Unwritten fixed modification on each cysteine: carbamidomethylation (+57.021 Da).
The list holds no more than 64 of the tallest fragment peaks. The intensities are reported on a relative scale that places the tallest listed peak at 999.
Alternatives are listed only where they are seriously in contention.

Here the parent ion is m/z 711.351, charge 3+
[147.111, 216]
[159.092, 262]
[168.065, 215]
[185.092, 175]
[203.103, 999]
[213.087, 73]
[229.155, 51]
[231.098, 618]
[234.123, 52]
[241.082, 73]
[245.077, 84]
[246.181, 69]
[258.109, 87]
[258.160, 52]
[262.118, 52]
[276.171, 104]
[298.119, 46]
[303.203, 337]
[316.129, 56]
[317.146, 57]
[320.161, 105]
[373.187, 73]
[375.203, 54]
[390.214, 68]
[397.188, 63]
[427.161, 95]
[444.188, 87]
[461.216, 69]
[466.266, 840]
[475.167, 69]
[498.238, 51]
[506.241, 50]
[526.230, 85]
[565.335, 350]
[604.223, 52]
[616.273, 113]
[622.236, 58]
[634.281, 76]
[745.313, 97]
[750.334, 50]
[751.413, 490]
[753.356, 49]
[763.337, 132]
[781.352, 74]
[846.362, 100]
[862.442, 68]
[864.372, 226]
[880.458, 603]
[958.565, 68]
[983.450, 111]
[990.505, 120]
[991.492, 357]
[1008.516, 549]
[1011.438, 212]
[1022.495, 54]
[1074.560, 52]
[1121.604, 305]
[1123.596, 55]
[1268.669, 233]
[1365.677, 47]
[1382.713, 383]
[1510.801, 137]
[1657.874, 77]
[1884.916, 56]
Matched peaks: y1 +K (147.111); y2 +V (246.181); y3 +G (303.203); y4 +Y (466.266); y5 +V (565.335); y6 +W (751.413); y7 +E (880.458); y8 +Q (1008.516); y9 +L (1121.604); y10 +F (1268.669); y11 +N (1382.713); y12 +K (1510.801); y13 +F (1657.874); b2 +TE (231.098); b4 +ED (475.167); b5 +F (622.236); b6 +K (750.334); b7 +N (864.372); b8 +F (1011.438); y2-NH3 (229.155); y7-H2O (862.442); y8-H2O (990.505); y8-NH3 (991.492); y11-NH3 (1365.677); y15-NH3 (1884.916); b2-H2O (213.087); b5-H2O (604.223); b7-H2O (846.362); a2 (203.103); a8 (983.450); NF-CO internal (234.123); ED internal (245.077); QE internal (258.109); NF internal (262.118); FK internal (276.171); EW-H2O internal (298.119); EW internal (316.129); VYG internal (320.161); NFL internal (375.203); FKN internal (390.214); QEW internal (444.188); WVYG internal (506.241); W immonium (159.092)
Match: TEEDFKNFLQEWVYGVK
Reliability: 99%
Monoisotopic mass: 2131.0262 Da
Intensity explained: 83%
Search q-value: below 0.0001

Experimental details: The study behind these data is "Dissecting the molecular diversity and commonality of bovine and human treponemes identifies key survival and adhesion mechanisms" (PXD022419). Conditions of this sample: organism: Treponema phagedenis; material: cell pellet. Cleaved with trypsin. Spectra from Q Exactive.